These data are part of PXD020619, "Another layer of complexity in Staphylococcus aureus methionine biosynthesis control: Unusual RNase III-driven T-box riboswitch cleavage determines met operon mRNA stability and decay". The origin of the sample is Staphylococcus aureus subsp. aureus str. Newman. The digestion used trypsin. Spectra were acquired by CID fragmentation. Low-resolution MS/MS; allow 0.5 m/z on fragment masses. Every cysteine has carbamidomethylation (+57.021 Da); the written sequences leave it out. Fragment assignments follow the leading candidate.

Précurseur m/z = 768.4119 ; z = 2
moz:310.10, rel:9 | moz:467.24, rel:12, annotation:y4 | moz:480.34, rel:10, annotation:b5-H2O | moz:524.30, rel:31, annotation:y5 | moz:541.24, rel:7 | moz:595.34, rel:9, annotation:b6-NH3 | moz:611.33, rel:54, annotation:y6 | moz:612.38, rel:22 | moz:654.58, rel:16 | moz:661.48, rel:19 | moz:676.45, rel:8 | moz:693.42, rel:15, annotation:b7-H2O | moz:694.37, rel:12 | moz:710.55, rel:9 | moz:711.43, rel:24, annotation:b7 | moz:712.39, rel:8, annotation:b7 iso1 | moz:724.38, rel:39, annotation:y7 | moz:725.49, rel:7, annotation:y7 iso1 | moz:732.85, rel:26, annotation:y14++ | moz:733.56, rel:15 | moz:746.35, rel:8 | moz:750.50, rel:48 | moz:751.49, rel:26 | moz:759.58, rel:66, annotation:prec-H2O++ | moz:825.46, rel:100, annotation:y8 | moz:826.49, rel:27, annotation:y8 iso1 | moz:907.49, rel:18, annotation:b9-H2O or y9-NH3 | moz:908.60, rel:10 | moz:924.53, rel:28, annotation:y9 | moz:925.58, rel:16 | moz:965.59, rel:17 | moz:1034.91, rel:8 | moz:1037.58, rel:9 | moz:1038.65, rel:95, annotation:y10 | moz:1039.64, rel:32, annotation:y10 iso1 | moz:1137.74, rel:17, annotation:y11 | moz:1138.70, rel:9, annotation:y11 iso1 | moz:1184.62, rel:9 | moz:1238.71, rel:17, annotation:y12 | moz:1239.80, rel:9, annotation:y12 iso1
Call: APETVNVTISGPQSK(+8.01)
Confidence: secure
Runners-up: none
Mods: a heavy SILAC label on K15
Calculated monoisotopic mass: 1534.8082 Da
Precursor error: +0.7 ppm
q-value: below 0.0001
Source protein: Uncharacterized protein (NWMN_2063, A0A0H3KE83)
Residues: 63-77
Organism: Staphylococcus aureus
Observed mass: 1534.809 Da
Order not shown by the fragments: P2-E3, P12-K15